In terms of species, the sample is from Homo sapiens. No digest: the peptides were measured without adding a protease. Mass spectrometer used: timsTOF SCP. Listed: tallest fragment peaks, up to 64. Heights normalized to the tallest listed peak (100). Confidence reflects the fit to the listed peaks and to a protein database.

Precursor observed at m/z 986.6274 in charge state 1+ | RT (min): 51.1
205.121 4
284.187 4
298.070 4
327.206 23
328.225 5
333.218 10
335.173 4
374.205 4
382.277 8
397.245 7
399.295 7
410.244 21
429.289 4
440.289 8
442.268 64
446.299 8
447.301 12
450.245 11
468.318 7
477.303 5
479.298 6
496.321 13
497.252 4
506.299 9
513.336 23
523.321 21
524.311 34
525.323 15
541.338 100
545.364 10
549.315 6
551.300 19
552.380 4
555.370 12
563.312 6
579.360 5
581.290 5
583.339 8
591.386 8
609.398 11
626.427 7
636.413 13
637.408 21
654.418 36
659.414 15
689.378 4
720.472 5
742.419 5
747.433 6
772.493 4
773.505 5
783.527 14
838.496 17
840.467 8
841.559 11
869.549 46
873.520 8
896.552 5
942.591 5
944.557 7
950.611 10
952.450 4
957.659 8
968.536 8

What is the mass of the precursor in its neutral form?
It is 985.620 Da, since (m/z − 1.00728) × 1 gives that value.

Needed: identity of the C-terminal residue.
It is valine (V).

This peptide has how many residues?
9 residues long.

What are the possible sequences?
* TLLNVIKSV | confident, 99%

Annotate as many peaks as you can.
y2 at 205.121, y3 at 333.218, y4 at 446.299, y5 at 545.364, y6 at 659.414, y7 at 772.493, b3 at 328.225, b4 at 442.268, b5 at 541.338, b6 at 654.418, b8 at 869.549, b5-H2O at 523.321, b5-NH3 at 524.311, b6-H2O at 636.413, b6-NH3 at 637.408, a5 at 513.336, a6 at 626.427, a8 at 841.559, internal LNV at 327.206, internal LLNV at 440.289, b5-NH3 M+1 at 525.323

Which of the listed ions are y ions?
y2, y3, y4, y5, y6 and y7.

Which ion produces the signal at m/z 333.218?
The peak at m/z 333.218 is assigned to y3, which represents the last 3 residues (KSV), charge 1+.

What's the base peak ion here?
That's b5 at m/z 541.338, in other words the first 5 residues (TLLNV), charge 1+.

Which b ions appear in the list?
b3, b4, b5, b6 and b8.